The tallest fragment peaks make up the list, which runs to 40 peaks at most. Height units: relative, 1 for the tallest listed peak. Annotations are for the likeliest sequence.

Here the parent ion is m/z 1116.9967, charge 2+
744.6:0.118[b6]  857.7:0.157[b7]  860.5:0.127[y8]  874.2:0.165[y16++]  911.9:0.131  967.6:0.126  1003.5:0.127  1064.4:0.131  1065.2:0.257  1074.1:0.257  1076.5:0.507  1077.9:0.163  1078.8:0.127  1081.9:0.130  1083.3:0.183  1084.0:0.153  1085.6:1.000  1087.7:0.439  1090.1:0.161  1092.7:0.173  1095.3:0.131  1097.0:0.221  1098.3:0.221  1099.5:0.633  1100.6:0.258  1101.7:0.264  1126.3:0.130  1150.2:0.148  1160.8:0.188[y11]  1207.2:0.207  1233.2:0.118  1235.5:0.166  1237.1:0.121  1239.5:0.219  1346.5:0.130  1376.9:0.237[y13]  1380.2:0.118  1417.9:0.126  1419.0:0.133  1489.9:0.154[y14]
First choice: EELDKEISEGQDM[+15.9949]AAYSSSK (probable, 90%)
Calculated monoisotopic mass: 2231.9740 Da | Share of listed intensity explained: 13% | Backbone bonds with an ion: 5 of 19 | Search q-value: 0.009 | Stretches of unproven order: E1-D4, K5-E6, S8-E9, G10-D12, M13-K20

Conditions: Sample origin: Selaginella moellendorffii. Sample details: run type: fraction series; material: green tissue; extract: native protein extract, size exclusion chromatography; fraction: SEC fraction 23. Peptides were produced with trypsin as the protease. Tandem mass spectra were obtained on Orbitrap Fusion Lumos. Fragment m/z values are accurate only to about 0.5.